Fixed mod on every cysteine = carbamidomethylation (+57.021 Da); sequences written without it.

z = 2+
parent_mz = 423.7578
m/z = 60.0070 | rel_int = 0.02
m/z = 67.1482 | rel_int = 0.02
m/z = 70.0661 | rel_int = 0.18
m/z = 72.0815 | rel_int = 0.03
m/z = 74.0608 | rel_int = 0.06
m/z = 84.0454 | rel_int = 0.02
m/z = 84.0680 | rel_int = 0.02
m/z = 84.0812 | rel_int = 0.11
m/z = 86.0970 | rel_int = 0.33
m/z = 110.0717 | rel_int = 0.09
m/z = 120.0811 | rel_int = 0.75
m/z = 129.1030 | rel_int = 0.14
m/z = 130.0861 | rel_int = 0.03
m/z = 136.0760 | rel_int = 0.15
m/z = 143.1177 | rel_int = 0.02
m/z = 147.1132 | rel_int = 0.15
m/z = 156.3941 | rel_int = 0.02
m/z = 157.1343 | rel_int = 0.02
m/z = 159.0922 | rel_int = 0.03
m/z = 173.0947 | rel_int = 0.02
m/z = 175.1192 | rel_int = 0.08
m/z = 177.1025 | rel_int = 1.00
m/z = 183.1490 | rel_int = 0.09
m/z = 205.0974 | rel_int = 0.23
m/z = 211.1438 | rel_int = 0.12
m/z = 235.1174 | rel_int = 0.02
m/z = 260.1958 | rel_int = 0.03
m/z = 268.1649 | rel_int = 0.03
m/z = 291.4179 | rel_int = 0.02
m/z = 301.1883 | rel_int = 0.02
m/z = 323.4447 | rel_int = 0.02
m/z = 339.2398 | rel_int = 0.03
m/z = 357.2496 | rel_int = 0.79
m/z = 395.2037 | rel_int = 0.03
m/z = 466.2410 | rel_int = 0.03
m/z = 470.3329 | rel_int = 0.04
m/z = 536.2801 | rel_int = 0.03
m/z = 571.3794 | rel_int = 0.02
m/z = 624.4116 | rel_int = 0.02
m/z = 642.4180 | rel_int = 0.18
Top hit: GFATIPLK
ID confidence: 0.99
Chemical formula: C41H67N9O10
Calculated mass: 845.5011 Da
Share of listed intensity explained: 86%
Bonds covered: 6 of 7
Neutral mass: 845.501 Da
Peak annotations:
  147.1132 y1
  260.1958 y2
  357.2496 y3
  470.3329 y4
  571.3794 y5
  642.4180 y6
  205.0974 b2
  129.1030 y1-H2O
  130.0861 y1-NH3
  339.2398 y3-H2O
  624.4116 y6-H2O
  177.1025 a2
  183.1490 internal IP-CO
  211.1438 internal IP
  70.0661 imm. P
  74.0608 imm. T
  84.0812 imm. K-NH3
  86.0970 imm. L/I
  120.0811 imm. F

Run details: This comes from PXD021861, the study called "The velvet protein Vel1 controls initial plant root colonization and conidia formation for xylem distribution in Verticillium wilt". Sample origin: Verticillium dahliae JR2. Conditions of this sample: strain: JR2; material: mycelium; medium: potato dextrose medium; time: 72 h growth; extract: GFP-Trap affinity pull-down. Protease used: trypsin. Instrument: Q Exactive HF. These are deconvoluted peaks, so an ion of higher charge, the precursor included, can appear at its 1+ m/z.